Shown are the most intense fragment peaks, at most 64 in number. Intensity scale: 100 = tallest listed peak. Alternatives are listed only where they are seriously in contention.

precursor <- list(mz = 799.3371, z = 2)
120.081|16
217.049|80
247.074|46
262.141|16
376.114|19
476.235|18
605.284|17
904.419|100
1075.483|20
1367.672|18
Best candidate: MDEFGNPTTEVN(deam)DK - near certain
PTMs: deamidation on N12
Chemical formula: C66H100N16O28S
Theoretical neutral mass: 1596.6614 Da
Precursor mass error: -1.1 ppm
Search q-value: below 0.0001
Source protein: Glutamine synthetase (glnA, A0AAX1K149)
Location: 141-154
Species: Streptococcus mutans
Order not shown by the fragments: M1-D2, G5-N6, P7-T9, V11-N12, D13-K14
Identified fragments: 120.081: Imm-F, 247.074: b2, 262.141: y2, 376.114: b3, 476.235: y4, 605.284: y5, 904.419: y8, 1075.483: y10

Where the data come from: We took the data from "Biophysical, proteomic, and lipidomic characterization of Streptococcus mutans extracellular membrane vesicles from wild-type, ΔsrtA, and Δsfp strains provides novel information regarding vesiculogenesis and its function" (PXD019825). Source species: Streptococcus mutans serotype C. Sample details: material: cytoplasmic membrane; medium: Terleckyj defined medium; genotype: sfp deletion. Enzymatic digestion was performed using trypsin. The mass spectrometer was Q Exactive HF.